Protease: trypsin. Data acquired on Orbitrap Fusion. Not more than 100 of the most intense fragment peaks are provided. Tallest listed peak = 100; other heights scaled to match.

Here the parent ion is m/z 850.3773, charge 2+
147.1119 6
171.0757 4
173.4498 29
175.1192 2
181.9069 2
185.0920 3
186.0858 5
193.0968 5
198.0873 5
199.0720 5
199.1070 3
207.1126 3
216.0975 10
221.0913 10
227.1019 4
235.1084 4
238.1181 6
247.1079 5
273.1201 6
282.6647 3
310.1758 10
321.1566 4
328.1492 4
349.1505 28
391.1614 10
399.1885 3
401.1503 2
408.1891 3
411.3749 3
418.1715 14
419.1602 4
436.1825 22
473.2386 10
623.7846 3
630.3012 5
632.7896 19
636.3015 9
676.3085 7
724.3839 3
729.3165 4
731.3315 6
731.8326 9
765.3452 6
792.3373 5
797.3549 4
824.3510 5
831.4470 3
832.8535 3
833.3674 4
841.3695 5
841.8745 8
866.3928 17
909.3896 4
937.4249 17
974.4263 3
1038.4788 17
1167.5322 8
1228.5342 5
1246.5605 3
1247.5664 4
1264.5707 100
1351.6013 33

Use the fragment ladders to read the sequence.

Precursor at m/z 850.3773 and 2+, hence neutral mass 1698.740 Da.

Take water plus a proton (19.018) as the start and read the y series from the C-terminus:
y1 147.1119: +128.0941 = K
y2 310.1758: +163.0639 = Y
y3 473.2386: +163.0628 = Y
y4 636.3015: +163.0629 = Y
y5 765.3452: +129.0437 = E
y6 866.3928: +101.0476 = T
y7 937.4249: +71.0321 = A
y8 1038.4788: +101.0539 = T
y10 1264.5707: +226.0919 = maybe E + P; order not shown
y11 1351.6013: +87.0306 = S
The last y ion falls 348.15 short of MH+, which corresponds to a gap, not read here

We read the b series from the N-terminus, starting from a proton (1.007):
b2 221.0913: +220.0840 = maybe G + Y; order not shown
b3 349.1505: +128.0592 = Q
b4 436.1825: +87.0320 = S

The steps fix {220.0840}QS{226.0919}TATEYYYK, where a mass stands for residues that they leave open.

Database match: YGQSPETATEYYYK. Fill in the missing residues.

The gap of 220.0840 is YG, calculated 220.085.
The gap of 226.0919 is PE, calculated 226.095.
The peptide's calculated mass is 1698.741 Da.

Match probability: 0.99
Identified fragments: y1 = 147.1119; int(SP) = 185.0920; int(GQ) = 186.0858; a2 = 193.0968; int(QS-H2O) = 198.0873; int(PE-CO) = 199.1070; int(QS) = 216.0975; b2 = 221.0913; int(PE) = 227.1019; int(GQS) = 273.1201; y2 = 310.1758; a3 = 321.1566; int(PET) = 328.1492; b3 = 349.1505; int(PETA) = 399.1885; a4 = 408.1891; b4-H2O = 418.1715; b4-NH3 = 419.1602; b4 = 436.1825; y3 = 473.2386; y10-H2O 2+ = 623.7846; y10 2+ = 632.7896; y4 = 636.3015; y11 2+ = 676.3085; y12-H2O 2+ = 731.3315; y12-H2O 2+ iso1 = 731.8326; y5 = 765.3452; p-H2O 2+ = 841.3695; p-H2O 2+ iso1 = 841.8745; y6 = 866.3928; y7 = 937.4249; y8 = 1038.4788; y10-H2O = 1246.5605; y10-H2O iso1 = 1247.5664; y10 = 1264.5707; y11 = 1351.6013